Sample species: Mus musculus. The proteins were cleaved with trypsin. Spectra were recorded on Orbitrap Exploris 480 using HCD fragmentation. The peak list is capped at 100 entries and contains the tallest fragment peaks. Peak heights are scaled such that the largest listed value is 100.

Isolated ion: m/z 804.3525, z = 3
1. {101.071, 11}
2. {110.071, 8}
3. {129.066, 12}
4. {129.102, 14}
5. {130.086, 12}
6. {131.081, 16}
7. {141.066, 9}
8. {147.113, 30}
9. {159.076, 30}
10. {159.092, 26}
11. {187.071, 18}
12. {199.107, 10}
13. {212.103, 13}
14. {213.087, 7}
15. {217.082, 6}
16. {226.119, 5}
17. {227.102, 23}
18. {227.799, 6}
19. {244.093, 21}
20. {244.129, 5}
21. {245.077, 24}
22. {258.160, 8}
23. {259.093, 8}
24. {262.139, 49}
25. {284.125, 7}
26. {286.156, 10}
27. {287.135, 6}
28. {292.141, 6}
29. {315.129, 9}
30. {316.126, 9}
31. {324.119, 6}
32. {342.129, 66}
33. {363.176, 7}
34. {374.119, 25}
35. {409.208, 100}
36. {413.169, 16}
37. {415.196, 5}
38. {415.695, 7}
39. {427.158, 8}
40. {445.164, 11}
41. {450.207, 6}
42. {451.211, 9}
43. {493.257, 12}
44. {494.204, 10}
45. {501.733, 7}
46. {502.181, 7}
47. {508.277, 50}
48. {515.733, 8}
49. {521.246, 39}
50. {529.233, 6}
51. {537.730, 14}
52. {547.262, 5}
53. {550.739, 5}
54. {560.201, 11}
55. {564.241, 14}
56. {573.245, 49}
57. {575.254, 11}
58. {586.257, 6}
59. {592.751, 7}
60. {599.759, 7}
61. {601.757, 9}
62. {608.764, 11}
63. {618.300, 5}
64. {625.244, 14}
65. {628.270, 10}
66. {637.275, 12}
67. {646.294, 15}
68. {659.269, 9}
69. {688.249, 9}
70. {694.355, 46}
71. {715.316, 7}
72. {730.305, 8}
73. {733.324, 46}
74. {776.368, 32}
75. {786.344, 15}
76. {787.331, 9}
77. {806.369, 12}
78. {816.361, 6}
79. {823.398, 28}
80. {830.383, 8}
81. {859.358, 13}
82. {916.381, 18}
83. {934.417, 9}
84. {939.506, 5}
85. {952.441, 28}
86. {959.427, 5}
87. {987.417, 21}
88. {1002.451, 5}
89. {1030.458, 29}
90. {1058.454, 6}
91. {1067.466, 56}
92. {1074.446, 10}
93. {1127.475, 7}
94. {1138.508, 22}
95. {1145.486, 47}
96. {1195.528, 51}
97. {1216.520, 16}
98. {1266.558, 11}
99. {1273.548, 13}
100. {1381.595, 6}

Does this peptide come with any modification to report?
Modifications to report: none.

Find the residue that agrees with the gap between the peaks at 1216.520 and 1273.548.
A residue mass of 57.021, that of glycine (G), matches the observed gap of 57.028.

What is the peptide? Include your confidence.
  ASAGPHPDAPEDAGADEEWVFDK, probability 98%

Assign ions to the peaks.
101.071 = internal AG-CO, 110.071 = immonium H, 129.066 = internal AG, 129.102 = y1-H2O, 130.086 = y1-NH3, 131.081 = a2, 141.066 = b2-H2O, 147.113 = y1, 159.076 = b2, 159.092 = immonium W, 187.071 = internal DA, 199.107 = internal PE-CO, 212.103 = b3-H2O, 213.087 = internal PD, 217.082 = internal ED-CO, 226.119 = internal AGP, 227.102 = internal PE, 244.093 = internal DAG, 244.129 = y2-H2O, 245.077 = internal ED, 258.160 = internal WV-CO, 259.093 = internal EE, 262.139 = y2, 284.125 = internal PDA, 286.156 = internal WV, 287.135 = b4, 292.141 = internal GPH, 315.129 = internal DAGA, 324.119 = internal PED-H2O, 342.129 = internal PED, 363.176 = internal AGPH, 374.119 = internal DEE, 409.208 = y3, 413.169 = internal DAPE, 415.196 = internal EWV, 451.211 = b10^2+, 508.277 = y4, 515.733 = b11^2+, 521.246 = b6, 560.201 = internal DEEW, 564.241 = b12-H2O^2+, 573.245 = b12^2+, 599.759 = b13-H2O^2+, 608.764 = b13^2+, 618.300 = b7, 625.244 = internal PDAPED, 628.270 = b14-H2O^2+, 637.275 = b14^2+, 694.355 = y5, 715.316 = b8-H2O, 730.305 = b16^2+, 733.324 = b8, 806.369 = y6-NH3, 823.398 = y6, 859.358 = b18^2+, 952.441 = y7, 1030.458 = b11, 1067.466 = y8, 1127.475 = b12-H2O, 1138.508 = y9, 1145.486 = b12, 1195.528 = y10, 1216.520 = b13, 1266.558 = y11, 1273.548 = b14, 1381.595 = y12

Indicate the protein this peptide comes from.
Myosin-binding protein C, cardiac-type (Mybpc3, O70468), residues 689 to 711.

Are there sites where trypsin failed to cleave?
None present.

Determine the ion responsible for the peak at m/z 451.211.
The ion b10^2+ accounts for m/z 451.211: the first 10 residues (ASAGPHPDAP), charge 2+.